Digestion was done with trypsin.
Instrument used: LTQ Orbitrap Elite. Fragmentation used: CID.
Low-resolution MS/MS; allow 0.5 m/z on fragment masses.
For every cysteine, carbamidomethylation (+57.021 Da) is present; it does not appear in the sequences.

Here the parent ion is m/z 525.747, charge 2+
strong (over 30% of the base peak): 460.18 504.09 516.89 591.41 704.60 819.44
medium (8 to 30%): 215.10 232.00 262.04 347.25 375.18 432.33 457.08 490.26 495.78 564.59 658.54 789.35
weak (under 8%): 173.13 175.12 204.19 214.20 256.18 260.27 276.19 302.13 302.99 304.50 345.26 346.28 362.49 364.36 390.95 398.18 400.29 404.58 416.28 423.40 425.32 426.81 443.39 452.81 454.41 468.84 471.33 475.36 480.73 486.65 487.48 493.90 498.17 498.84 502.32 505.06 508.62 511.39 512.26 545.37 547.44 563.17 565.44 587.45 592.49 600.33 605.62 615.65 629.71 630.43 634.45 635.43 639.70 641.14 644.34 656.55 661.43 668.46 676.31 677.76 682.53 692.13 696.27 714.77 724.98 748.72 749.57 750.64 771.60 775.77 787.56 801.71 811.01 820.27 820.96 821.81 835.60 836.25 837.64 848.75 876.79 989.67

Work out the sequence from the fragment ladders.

Precursor record: m/z 525.747 | charge 2+ | neutral mass 1049.479 Da.

Starting from water plus a proton (19.018), the y series reads from the C-terminus:
y1 175.12: +156.10 = R
y2 262.04: +86.92 = S
y3 375.18: +113.14 = L/I
y4 504.09: +128.91 = E
y5 591.41: +87.32 = S
y6 704.60: +113.19 = L/I
y7 819.44: +114.84 = D
Going from the last y ion to the whole peptide (MH+): 231.05 = a gap (could be A + C(+57.02), in either order)

Stepping through the b ions from the N-terminus, beginning from a proton (1.007):
b2 232.00: +230.99 = a gap (could be A + C(+57.02), in either order)
b3 347.25: +115.25 = D
b4 460.18: +112.93 = L/I
b6 676.31: +216.13 = a gap (could be D + T, or E + S, in either order)
b7 789.35: +113.04 = L/I
Remaining mass between the last b ion and MH+ - H2O: 243.13 = a gap (could be D + K/Q, or E + N, or G + W, or R + S, in either order)

Reading, N- to C-terminus: [230.99]DLSELSR (unresolved stretches are given as masses). Read L as L or I.

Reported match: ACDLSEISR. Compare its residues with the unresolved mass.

230.99 = AC[Carbamidomethyl] (calculated 231.068)
Calculated mass 1049.481 Da; observed 1049.479 Da.

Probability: 99%
Peak labels: 819.44 y7, 591.41 y5, 516.89 parent-H2O++, 504.09 y4, 460.18 b4, 704.60 y6, 347.25 b3, 262.04 y2, 232.00 b2, 490.26 y8++, 215.10 b2-NH3, 789.35 b7, 375.18 y3, 175.12 y1, 505.06 y4 isotope, 820.27 y7 isotope, 676.31 b6, 592.49 y5 isotope